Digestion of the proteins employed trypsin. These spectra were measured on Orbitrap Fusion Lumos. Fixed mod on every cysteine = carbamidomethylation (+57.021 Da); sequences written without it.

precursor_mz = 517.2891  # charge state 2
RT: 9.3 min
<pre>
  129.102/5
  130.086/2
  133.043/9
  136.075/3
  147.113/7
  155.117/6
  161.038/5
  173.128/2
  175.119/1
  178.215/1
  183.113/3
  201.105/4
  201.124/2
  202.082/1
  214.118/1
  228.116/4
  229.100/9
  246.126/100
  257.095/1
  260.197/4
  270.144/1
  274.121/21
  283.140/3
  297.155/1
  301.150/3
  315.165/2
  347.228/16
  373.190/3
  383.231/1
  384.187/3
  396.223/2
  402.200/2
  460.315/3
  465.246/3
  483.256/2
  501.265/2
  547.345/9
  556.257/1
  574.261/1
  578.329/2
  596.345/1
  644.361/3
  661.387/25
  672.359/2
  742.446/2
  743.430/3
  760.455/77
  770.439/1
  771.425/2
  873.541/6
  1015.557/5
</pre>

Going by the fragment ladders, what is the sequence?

Precursor: m/z 517.2891; charge: 2+; neutral mass: 1032.564 Da.

y series (read from the C-terminus; start 19.018, water plus a proton):
y1 147.113: +128.095 = K
y2 260.197: +113.084 = L/I
y3 347.228: +87.031 = S
y4 460.315: +113.087 = L/I
y5 547.345: +87.030 = S
y6 661.387: +114.042 = N
y7 760.455: +99.068 = V
y8 873.541: +113.086 = L/I
Last y ion to whole peptide (MH+): 160.03 = C(+57.02)

b series, reading in from the N-terminus, initial value a proton (1.007):
b2 274.121: +273.114 = a gap that fits C(+57.02) + L/I, or S + W (order open)
b3 373.190: +99.069 = V
b5 574.261: +201.071 = a gap that fits N + S (order open)

The sequence assigned to this spectrum is CIVNSISLK, and its computed mass is 1032.564 Da. The ladders do not distinguish L from I.

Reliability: confident, 99%
Ion assignments:
246.13 → a2
760.46 → y7
661.39 → y6
274.12 → b2
347.23 → y3
133.04 → a1
547.35 → y5
147.11 → y1
873.54 → y8
129.10 → y1-H2O
260.20 → y2
183.11 → int SI-H2O
373.19 → b3
301.15 → int VNS
460.32 → y4
743.43 → y7-NH3
283.14 → int VNS-H2O
644.36 → y6-NH3
742.45 → y7-H2O
130.09 → y1-NH3
315.17 → int NSI
402.20 → int NSIS
173.13 → int SI-CO
201.12 → int SI
214.12 → int VN
297.16 → int NSI-H2O
574.26 → b5
202.08 → int NS
556.26 → b5-H2O